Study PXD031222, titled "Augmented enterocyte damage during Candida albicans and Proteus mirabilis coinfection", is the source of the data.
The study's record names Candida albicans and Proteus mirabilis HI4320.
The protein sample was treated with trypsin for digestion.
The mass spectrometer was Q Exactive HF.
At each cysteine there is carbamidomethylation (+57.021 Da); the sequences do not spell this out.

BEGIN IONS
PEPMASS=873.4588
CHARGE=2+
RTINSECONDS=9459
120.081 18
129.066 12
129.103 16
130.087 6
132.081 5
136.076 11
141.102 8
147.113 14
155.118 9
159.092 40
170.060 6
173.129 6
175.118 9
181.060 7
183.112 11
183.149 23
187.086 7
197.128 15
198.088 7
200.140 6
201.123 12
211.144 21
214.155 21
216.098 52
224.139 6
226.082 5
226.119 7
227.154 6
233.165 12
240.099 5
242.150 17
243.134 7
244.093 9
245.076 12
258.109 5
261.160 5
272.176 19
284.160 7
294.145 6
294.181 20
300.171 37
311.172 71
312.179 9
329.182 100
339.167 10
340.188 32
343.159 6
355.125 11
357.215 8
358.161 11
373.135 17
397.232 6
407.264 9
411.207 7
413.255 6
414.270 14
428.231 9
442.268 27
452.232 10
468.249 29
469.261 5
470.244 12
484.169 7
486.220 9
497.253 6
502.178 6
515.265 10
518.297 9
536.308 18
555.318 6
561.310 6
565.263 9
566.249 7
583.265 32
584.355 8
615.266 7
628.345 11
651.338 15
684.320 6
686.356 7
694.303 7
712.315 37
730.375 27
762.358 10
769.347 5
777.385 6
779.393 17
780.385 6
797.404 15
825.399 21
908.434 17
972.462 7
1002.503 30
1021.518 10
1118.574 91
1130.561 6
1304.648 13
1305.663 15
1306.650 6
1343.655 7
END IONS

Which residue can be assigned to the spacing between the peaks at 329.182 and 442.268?
The distance between the peaks is 113.086, which fits the residue mass of leucine or isoleucine (L/I), 113.084.

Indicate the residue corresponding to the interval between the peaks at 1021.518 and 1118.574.
A gap of 97.056 fits proline (P), residue mass 97.053.

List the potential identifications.
LSQLWPLEQDELFK
Confidence: 0.99

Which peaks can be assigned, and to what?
{"b3+": 329.182, "y9+": 1118.574, "b3-H2O+": 311.172, "immonium W": 159.092, "internal PLEQDE": 712.315, "internal PLE": 340.188, "b4+": 442.268, "y2+": 294.181, "immonium F": 120.081, "y4+": 536.308, "internal EQD": 373.135, "y7+": 908.434, "y6+": 779.393, "y1-H2O+": 129.103, "y5+": 651.338, "y10+ isotope": 1305.663, "a4+": 414.270, "y1+": 147.113, "y10+": 1304.648, "b2+": 201.123, "b2-H2O+": 183.112, "b5+": 628.345, "internal DEL": 358.161, "internal EQD-H2O": 355.125, "y8+": 1021.518, "internal SQLW": 515.265, "internal LEQD": 486.220, "y3+": 407.264, "y4-H2O+": 518.297, "internal QLW": 428.231, "y1-NH3+": 130.087, "a2+": 173.129, "internal EQDE": 502.178}